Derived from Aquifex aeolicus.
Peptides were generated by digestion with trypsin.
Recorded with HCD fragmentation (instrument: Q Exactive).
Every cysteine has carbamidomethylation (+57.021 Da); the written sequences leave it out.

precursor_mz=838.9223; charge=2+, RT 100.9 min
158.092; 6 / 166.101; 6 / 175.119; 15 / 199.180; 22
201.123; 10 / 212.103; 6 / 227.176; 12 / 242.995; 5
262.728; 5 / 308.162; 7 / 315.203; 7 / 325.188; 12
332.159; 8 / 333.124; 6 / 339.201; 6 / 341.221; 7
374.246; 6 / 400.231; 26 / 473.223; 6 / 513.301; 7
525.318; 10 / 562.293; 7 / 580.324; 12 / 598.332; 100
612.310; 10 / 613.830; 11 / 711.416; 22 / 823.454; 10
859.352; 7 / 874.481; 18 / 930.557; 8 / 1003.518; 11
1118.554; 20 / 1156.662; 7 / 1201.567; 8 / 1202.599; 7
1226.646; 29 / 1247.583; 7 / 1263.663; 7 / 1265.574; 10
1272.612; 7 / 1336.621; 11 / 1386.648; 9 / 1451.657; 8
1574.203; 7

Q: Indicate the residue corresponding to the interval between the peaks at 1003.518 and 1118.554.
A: The difference is 115.036, which corresponds to aspartate (D), residue mass 115.027.

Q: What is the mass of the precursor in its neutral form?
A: The calculation (m/z − 1.00728) × 2 returns 1675.830 Da.

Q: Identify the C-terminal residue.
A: The residue is arginine (R).

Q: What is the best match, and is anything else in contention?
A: LLNAM(+15.99)DEYIPTPQR
How sure: almost certain, 99%

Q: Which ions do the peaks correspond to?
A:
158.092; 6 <y1-NH3> / 166.101; 6 <unassigned> / 175.119; 15 <y1> / 199.180; 22 <a2>
201.123; 10 <unassigned> / 212.103; 6 <unassigned> / 227.176; 12 <b2> / 242.995; 5 <unassigned>
262.728; 5 <unassigned> / 308.162; 7 <unassigned> / 315.203; 7 <unassigned> / 325.188; 12 <unassigned>
332.159; 8 <unassigned> / 333.124; 6 <internal-NAM(+15.99)> / 339.201; 6 <unassigned> / 341.221; 7 <b3>
374.246; 6 <unassigned> / 400.231; 26 <y3> / 473.223; 6 <unassigned> / 513.301; 7 <unassigned>
525.318; 10 <unassigned> / 562.293; 7 <unassigned> / 580.324; 12 <y5-H2O> / 598.332; 100 <y5>
612.310; 10 <unassigned> / 613.830; 11 <unassigned> / 711.416; 22 <y6> / 823.454; 10 <unassigned>
859.352; 7 <unassigned> / 874.481; 18 <y7> / 930.557; 8 <unassigned> / 1003.518; 11 <y8>
1118.554; 20 <y9> / 1156.662; 7 <unassigned> / 1201.567; 8 <unassigned> / 1202.599; 7 <unassigned>
1226.646; 29 <unassigned> / 1247.583; 7 <y10-H2O> / 1263.663; 7 <unassigned> / 1265.574; 10 <y10>
1272.612; 7 <unassigned> / 1336.621; 11 <y11> / 1386.648; 9 <unassigned> / 1451.657; 8 <unassigned>
1574.203; 7 <unassigned>

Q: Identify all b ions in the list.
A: b2 and b3.